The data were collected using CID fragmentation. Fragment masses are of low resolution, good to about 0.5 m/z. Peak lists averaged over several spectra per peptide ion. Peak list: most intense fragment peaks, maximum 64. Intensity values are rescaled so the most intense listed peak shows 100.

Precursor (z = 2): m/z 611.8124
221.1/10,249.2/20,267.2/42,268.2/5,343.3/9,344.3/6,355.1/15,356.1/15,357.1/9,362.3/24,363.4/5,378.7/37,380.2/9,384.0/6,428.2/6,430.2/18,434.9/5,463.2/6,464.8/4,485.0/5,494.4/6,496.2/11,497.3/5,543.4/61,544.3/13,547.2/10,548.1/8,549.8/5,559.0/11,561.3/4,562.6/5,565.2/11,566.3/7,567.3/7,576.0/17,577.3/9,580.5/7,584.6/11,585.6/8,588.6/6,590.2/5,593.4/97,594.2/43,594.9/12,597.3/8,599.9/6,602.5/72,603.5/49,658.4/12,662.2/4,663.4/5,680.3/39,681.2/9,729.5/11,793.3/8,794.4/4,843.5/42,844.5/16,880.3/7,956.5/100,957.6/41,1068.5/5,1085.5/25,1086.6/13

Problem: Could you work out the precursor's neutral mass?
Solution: 1221.610 Da, calculated as (m/z − 1.00728) × 2.

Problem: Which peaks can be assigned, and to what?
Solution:
| m/z | ion |
|---|---|
| 343.3 | y3+ |
| 430.2 | y4+ |
| 543.4 | y5+ |
| 658.4 | y6+ |
| 729.5 | y7+ |
| 843.5 | y8+ |
| 956.5 | y9+ |
| 1085.5 | y10+ |
| 267.2 | b2+ |
| 380.2 | b3+ |
| 494.4 | b4+ |
| 565.2 | b5+ |
| 680.3 | b6+ |
| 793.3 | b7+ |
| 880.3 | b8+ |
| 1068.5 | y10-NH3+ |
| 249.2 | b2-H2O+ |
| 362.3 | b3-H2O+ |
| 547.2 | b5-H2O+ |
| 662.2 | b6-H2O+ |
| 663.4 | b6-NH3+ |
| 602.5 | p-H2O++ |
| 363.4 | b3-H2O+ iso1 |
| 544.3 | y5+ iso1 |
| 681.2 | b6+ iso1 |
| 794.4 | b7+ iso1 |
| 844.5 | y8+ iso1 |
| 957.6 | y9+ iso1 |
| 1086.6 | y10+ iso1 |

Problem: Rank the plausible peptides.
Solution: HEINADLSPAR
Chance of being right: 99%

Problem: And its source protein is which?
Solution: Exocyst complex component exo70 (exo70, Q10339), residues 411 to 421.

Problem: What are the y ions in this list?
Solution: y3, y4, y5, y6, y7, y8, y9 and y10.

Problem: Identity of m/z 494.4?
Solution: The peak at m/z 494.4 comes from b4+, that is, the first 4 residues (HEIN), charge 1+.

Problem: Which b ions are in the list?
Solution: b2, b3, b4, b5, b6, b7 and b8.